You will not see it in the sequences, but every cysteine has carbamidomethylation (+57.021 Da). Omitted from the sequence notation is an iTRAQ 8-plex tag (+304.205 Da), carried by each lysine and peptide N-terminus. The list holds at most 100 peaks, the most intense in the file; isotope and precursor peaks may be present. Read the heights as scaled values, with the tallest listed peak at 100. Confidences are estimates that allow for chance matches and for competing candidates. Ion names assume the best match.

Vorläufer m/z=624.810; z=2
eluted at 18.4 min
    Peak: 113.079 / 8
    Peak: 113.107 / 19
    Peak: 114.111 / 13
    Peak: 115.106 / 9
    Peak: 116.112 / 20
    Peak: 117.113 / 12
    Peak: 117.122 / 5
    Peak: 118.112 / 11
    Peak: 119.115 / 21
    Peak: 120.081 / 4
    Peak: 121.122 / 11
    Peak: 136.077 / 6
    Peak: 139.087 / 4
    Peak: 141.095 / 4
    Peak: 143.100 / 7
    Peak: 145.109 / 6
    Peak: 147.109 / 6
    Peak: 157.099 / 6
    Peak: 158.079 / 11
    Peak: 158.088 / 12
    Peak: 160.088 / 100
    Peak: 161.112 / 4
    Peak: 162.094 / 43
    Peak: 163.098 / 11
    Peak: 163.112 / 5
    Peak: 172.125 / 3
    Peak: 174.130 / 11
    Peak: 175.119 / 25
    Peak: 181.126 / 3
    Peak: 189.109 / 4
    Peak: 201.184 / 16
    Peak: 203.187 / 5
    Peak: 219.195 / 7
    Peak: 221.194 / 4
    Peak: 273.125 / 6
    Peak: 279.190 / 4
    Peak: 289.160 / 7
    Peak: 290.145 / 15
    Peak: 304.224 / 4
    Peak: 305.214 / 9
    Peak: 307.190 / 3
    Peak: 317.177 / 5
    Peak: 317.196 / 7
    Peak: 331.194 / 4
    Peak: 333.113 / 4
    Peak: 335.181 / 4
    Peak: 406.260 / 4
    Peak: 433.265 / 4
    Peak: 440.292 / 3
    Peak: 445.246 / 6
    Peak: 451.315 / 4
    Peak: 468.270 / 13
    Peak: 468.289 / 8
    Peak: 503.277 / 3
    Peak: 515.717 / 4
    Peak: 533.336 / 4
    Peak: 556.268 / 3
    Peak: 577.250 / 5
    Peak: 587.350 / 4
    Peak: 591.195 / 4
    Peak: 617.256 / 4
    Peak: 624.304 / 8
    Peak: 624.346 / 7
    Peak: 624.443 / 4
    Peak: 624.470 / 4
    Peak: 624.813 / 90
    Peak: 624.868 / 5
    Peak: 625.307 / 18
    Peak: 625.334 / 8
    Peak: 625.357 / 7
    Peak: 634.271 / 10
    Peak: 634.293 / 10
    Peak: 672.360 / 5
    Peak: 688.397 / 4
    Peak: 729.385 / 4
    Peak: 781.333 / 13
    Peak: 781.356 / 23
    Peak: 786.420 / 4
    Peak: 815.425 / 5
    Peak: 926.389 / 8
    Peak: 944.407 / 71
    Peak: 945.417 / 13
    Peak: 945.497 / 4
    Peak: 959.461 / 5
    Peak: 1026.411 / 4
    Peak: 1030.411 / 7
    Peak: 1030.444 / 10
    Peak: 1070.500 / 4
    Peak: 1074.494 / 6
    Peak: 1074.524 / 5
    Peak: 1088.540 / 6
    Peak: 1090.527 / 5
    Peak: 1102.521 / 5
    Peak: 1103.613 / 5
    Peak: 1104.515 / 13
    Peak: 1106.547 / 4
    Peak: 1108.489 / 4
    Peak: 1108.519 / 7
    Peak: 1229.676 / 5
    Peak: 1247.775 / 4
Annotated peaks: y1 175.119; y2 290.145; y5 577.250; y6 634.271; y7 781.356; b1 468.270; b3 672.360; b4 729.385; b6 959.461; b7 1074.494; y1-NH3 158.088; y6-NH3 617.256; a2 587.350; imm Y 136.077; reporter 113.107; reporter 114.111; reporter 115.106; reporter 116.112; reporter 117.113; reporter 117.122; reporter 118.112; reporter 119.115; reporter 121.122
Peptide call: YFGGTEDR
Est. probability: 99%
Molecular formula: C48[13C]7H81N14[15N]O18
Calculated monoisotopic mass: 1247.6089 Da
Matched intensity: 26%
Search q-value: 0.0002
Protein match: Fascin (Fscn1, Q61553)
Protein positions: 111-118
Residues whose order the peaks leave open: T5-E6

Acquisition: The sample was sourced from Mus musculus. Recorded for this sample: material: cultured fibroblast cells; time: 24 h treatment; medium: DMEM with 10% fetal bovine serum; mixed in run: normal NIH-3T3 and Ras-transformed NIH-3T3 cells treated with vehicle (DMSO), geldanamycin, PU-H71 or pochoxime A. The proteins underwent trypsin digestion. The measurements were made on TripleTOF 5600.